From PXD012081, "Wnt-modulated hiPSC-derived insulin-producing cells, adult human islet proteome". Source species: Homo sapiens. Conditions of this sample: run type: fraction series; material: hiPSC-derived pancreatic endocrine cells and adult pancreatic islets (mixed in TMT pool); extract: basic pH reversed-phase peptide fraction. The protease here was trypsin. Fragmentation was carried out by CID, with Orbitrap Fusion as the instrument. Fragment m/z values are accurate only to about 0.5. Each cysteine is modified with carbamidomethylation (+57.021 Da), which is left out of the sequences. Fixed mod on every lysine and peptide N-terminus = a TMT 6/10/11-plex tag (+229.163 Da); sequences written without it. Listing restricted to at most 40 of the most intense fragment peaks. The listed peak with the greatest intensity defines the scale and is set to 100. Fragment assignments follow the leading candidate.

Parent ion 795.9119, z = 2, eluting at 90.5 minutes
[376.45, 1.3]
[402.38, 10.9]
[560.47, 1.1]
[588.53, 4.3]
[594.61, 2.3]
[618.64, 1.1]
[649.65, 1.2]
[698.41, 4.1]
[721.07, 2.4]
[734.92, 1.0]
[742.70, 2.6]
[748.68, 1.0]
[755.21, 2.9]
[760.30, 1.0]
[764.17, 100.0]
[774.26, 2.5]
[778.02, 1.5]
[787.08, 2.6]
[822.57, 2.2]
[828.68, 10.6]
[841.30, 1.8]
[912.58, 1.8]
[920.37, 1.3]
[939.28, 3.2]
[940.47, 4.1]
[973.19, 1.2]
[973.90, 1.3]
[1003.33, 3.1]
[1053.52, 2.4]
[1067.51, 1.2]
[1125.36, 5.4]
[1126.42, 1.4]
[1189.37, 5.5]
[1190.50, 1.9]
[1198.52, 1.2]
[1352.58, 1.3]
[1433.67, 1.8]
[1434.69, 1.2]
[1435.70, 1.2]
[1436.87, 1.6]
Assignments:
402.38 → b2+
787.08 → prec-H2O++
940.47 → b7+
1003.33 → y9+
1053.52 → b8+
1189.37 → y10+
1190.50 → y10+ iso1
Proposed peptide: GDWPGVVLSM(+15.99)ER
Estimated probability: 0.90
Calculated mass: 1589.8075 Da
Mass error: +1.1 ppm
Share of listed intensity explained: 15%
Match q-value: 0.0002
Protein's organism: Homo sapiens
Precursor neutral mass: 1589.809 Da